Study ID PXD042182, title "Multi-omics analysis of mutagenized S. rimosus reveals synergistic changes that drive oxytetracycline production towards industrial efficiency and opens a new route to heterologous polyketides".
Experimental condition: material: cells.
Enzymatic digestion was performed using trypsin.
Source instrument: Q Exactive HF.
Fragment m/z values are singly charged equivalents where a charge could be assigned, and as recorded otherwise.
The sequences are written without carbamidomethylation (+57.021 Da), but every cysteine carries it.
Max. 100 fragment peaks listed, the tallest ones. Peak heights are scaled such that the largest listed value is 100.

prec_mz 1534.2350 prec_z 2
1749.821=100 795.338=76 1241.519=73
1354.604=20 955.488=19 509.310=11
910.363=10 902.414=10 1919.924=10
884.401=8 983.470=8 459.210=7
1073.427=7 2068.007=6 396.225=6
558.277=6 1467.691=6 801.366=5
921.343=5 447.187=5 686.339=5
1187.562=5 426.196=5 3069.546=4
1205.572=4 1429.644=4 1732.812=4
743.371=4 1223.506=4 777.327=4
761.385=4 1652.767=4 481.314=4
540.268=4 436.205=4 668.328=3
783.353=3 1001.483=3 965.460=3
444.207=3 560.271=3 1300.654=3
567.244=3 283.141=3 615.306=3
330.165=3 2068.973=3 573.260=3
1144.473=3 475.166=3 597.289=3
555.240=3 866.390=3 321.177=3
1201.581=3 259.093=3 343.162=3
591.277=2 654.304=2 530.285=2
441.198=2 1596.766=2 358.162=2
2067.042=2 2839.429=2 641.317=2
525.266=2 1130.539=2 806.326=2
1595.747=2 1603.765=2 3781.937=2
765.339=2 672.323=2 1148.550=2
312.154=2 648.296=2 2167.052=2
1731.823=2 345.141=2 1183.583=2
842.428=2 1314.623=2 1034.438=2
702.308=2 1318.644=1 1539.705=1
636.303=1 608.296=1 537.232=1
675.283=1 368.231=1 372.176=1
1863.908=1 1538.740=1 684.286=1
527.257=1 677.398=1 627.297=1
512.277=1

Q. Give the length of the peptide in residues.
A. Its length is 30 residues.

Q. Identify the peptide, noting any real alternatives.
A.
* SLEEVGADTVFGIPGGAILPAYDPMMDSSK: high, 99%

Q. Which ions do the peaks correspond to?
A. 259.093 internal-EE | 283.141 internal-PGGA | 312.154 b3-H2O | 321.177 y3 | 330.165 b3 | 343.162 internal-VGAD | 345.141 internal-GADT | 358.162 internal-EEV | 372.176 internal-LEE | 396.225 internal-PGGAI | 436.205 y4 | 441.198 b4-H2O | 447.187 internal-PAYD | 459.210 b4 | 475.166 internal-DPMM | 509.310 internal-PGGAIL | 530.285 a5 | 540.268 b5-H2O | 558.277 b5 | 567.244 y5 | 597.289 b6-H2O | 615.306 b6 | 668.328 b7-H2O | 675.283 internal-PAYDPM | 686.339 b7 | 777.327 y7-H2O | 783.353 b8-H2O | 795.338 y7 | 801.366 b8 | 884.401 b9-H2O | 902.414 b9 | 910.363 y8 | 983.470 b10-H2O | 1001.483 b10 | 1073.427 y9 | 1130.539 b11-H2O | 1144.473 y10 | 1148.550 b11 | 1187.562 b12-H2O | 1205.572 b12 | 1223.506 y11-H2O | 1241.519 y11 | 1300.654 b13-H2O | 1318.644 b13 | 1354.604 y12 | 1467.691 y13 | 1538.740 y14 | 1595.747 y15 | 1652.767 y16 | 1731.823 y17-H2O | 1732.812 y17-NH3 | 1749.821 y17 | 1919.924 y19

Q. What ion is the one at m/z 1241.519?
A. At m/z 1241.519: y11, corresponding to the last 11 residues (PAYDPMMDSSK), charge 1+.

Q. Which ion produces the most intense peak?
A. At m/z 1749.821: y17, corresponding to the last 17 residues (PGGAILPAYDPMMDSSK), charge 1+.

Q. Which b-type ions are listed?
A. b3, b4, b5, b6, b7, b8, b9, b10, b11, b12 and b13.